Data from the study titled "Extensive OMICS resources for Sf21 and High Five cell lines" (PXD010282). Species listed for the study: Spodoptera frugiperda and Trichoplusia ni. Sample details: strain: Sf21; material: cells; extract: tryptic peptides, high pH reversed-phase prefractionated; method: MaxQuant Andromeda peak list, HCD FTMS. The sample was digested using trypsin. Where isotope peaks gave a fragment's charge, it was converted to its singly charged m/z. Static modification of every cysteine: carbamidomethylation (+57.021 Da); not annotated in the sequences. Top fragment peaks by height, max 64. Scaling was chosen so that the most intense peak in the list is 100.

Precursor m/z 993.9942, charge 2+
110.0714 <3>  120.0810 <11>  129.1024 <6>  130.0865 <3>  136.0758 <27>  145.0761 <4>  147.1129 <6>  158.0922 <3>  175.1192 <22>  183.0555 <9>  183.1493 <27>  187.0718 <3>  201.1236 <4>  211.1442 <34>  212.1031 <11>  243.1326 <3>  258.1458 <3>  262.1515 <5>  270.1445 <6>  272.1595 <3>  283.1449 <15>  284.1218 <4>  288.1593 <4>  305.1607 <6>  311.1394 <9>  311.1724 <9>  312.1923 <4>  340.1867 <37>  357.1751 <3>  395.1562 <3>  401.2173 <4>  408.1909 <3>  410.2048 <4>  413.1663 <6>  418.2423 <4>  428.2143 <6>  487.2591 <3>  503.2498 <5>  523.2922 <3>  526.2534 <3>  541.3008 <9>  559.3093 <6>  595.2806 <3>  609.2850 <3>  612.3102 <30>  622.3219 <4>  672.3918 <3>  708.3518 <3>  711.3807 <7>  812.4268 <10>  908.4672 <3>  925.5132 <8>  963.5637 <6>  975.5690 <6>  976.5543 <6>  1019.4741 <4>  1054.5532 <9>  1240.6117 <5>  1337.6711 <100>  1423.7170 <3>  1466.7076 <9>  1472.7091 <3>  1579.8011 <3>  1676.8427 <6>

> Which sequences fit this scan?
YFPLEPGEELTVPNPER
ID confidence: confident, 99%

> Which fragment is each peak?
* 1337.6711 = y(12)
* 340.1867 = int PLE
* 211.1442 = int PL
* 612.3102 = y(5)
* 183.1493 = int PL-CO
* 136.0758 = Y immonium
* 175.1192 = y(1)
* 283.1449 = a(2)
* 120.0810 = F immonium
* 212.1031 = int PN
* 812.4268 = y(7)
* 311.1394 = b(2)
* 1054.5532 = y(9)
* 1466.7076 = y(13)
* 311.1724 = int VPN
* 925.5132 = y(8)
* 711.3807 = y(6)
* 1676.8427 = y(15)
* 413.1663 = int EPGE
* 1240.6117 = y(11)
* 401.2173 = y(3)
* 284.1218 = int EPG
* 201.1236 = int TV
* 526.2534 = int PGEEL
* 158.0922 = y(1)-NH3
* 243.1326 = int LE
* 408.1909 = b(3)
* 187.0718 = int GE
* 487.2591 = int FPLE
* 595.2806 = y(5)-NH3
* 1579.8011 = y(14)

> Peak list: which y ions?
y1, y3, y5, y6, y7, y8, y9, y11, y12, y13, y14 and y15.

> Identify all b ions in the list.
b2 and b3.

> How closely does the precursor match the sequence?
The error is +0.2 ppm relative to the theoretical m/z of 993.9940.

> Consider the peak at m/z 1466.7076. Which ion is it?
m/z 1466.7076 represents y(13), namely the last 13 residues (EPGEELTVPNPER), charge 1+.